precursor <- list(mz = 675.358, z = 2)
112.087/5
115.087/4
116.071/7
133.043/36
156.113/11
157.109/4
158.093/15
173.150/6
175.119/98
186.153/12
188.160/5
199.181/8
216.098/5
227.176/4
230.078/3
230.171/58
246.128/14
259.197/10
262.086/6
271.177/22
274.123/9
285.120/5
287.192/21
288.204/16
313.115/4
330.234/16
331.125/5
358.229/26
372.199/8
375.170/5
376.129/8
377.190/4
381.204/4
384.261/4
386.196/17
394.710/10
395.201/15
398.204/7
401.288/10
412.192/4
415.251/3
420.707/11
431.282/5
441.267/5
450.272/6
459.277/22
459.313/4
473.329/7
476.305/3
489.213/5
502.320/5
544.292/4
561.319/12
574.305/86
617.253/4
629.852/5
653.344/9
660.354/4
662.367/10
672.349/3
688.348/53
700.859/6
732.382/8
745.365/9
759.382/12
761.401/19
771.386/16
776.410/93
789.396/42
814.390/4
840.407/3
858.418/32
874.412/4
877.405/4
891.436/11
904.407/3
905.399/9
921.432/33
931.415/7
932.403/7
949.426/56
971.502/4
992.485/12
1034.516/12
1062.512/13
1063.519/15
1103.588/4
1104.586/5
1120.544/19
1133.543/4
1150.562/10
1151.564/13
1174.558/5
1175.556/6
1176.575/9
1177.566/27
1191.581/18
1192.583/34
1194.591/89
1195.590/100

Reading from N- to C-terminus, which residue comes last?
It is arginine (R).

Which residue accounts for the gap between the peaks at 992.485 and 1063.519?
Observed difference: 71.034. Matching residue: alanine (A). Residue mass: 71.037.

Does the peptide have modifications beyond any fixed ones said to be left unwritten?
Yes, it has a TMT 6/10/11-plex tag on the N-terminus, deamidation on N4 and carbamidomethylation on C7.

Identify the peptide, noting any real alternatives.
[TMT6plex]-GATN[Deamidated]NTC[Carbamidomethyl]IIR
Certainty: almost certain

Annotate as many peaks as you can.
112.087 = Imm-R-NH3, 133.043 = Imm-C(cam), 157.109 = y1-H2O, 158.093 = y1-NH3, 175.119 = y1, 199.181 = int II-CO, 216.098 = int NT, 227.176 = int II, 230.078 = int N[Deamidated]N, 230.171 = tag ion, 246.128 = int C[Carbamidomethyl]I-CO, 259.197 = a1, 262.086 = int TC[Carbamidomethyl], 271.177 = y2-NH3, 274.123 = int C[Carbamidomethyl]I, 287.192 = b1, 288.204 = y2, 313.115 = int TN[Deamidated]N-H2O, 330.234 = a2, 331.125 = int TN[Deamidated]N, 358.229 = b2, 375.170 = int TC[Carbamidomethyl]I, 376.129 = int NTC[Carbamidomethyl], 384.261 = y3-NH3, 401.288 = y3, 431.282 = a3, 441.267 = b3-H2O, 459.277 = b3, 489.213 = int NTC[Carbamidomethyl]I, 544.292 = y4-NH3, 561.319 = y4, 574.305 = b4, 660.354 = a5, 662.367 = y5, 688.348 = b5, 759.382 = y6-NH3, 761.401 = a6, 771.386 = b6-H2O, 776.410 = y6, 789.396 = b6, 874.412 = y7-NH3, 891.436 = y7, 921.432 = a7, 931.415 = b7-H2O, 932.403 = b7-NH3, 949.426 = b7, 992.485 = y8, 1034.516 = a8, 1062.512 = b8, 1063.519 = y9

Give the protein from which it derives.
Nuclear pore membrane glycoprotein 210 (Nup210, Q9QY81), residues 1438 to 1447.

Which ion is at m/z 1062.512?
m/z: 1062.512 | Ion: b8 | Description: the first 8 residues (GATNNTCI), charge 1+

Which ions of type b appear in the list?
b1, b2, b3, b4, b5, b6, b7 and b8.

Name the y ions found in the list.
y1, y2, y3, y4, y5, y6, y7, y8 and y9.